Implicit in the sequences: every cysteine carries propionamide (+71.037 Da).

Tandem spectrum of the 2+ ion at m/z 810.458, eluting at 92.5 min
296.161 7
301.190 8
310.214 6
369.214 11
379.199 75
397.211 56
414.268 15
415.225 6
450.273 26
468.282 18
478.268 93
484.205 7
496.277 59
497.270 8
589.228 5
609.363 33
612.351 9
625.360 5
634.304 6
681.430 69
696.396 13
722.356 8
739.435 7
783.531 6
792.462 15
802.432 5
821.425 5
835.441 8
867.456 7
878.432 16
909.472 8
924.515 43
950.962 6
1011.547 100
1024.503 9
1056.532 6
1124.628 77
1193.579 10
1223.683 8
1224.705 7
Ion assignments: y3 +GPK at 301.19, y4 +L at 414.27, y7 +PGL at 681.43, y9 +DQ at 924.52, y10 +S at 1011.55, y11 +L at 1124.63, y12 +V at 1223.68, y12++ at 612.35, b3 +(-18.01)-ELA at 296.16, b4 +T at 397.21, b5 +V at 496.28, b6 +L at 609.36, b7 +S at 696.40, y8-NH3 at 792.46, y10-H2O++ at 497.27, b4-H2O at 379.20, b5-H2O at 478.27, a4 at 369.21, a5 at 468.28
Proposed sequence: (-18.01)-ELATVLSDQPGLLGPK 75%; alternatively another sequence or form 25%
Neutral mass: 1618.901 Da

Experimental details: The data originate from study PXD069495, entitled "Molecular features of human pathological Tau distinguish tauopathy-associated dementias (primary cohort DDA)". The material is from Homo sapiens. The protein sample was treated with trypsin for digestion. Tandem mass spectra were obtained on timsTOF Pro.